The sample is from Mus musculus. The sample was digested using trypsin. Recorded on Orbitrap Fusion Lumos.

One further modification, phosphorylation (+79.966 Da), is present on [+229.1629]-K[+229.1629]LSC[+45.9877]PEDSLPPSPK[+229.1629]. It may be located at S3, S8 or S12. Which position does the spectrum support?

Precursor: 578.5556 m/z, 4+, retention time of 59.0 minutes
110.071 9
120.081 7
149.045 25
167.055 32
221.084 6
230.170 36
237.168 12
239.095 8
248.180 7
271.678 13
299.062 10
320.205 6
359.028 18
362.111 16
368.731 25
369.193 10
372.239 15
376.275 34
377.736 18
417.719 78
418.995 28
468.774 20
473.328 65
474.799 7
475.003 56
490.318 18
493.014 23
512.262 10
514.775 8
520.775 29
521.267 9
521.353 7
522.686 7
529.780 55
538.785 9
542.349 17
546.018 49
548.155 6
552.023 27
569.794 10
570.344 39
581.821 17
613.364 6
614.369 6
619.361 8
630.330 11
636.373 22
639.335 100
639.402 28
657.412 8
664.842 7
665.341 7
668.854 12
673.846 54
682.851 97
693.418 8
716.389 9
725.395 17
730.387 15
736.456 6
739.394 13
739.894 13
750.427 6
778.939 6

site: S12 | peptide: [+229.1629]-K[+229.1629]LSC[+45.9877]PEDSLPPS[+79.9663]PK[+229.1629]. ion(s): y5^2+ at 417.719, b8^2+ at 682.851 and b9^2+ at 739.394 | fits: S12 | does not fit: S8. Putting the modification on S12 matches y5^2+ at 417.719, b7^2+ at 639.335 and b8^2+ at 682.851; putting it on S3 does not.

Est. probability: 0.99
Annotated peaks:
230.170,intact tag
237.168,y2^2+
271.678,y3-H3PO4^2+
320.205,y4-H3PO4^2+
362.111,internal PPS[+79.9663]
368.731,y5-H3PO4^2+
369.193,y4^2+
376.275,y1
417.719,y5^2+
468.774,b4^2+
473.328,y2
542.349,y3-H3PO4
581.821,b6^2+
630.330,b7-H2O^2+
639.335,b7^2+
639.402,y4-H3PO4
673.846,b8-H2O^2+
682.851,b8^2+
730.387,b9-H2O^2+
736.456,y5-H3PO4
739.394,b9^2+
739.894,b9^2+ isotope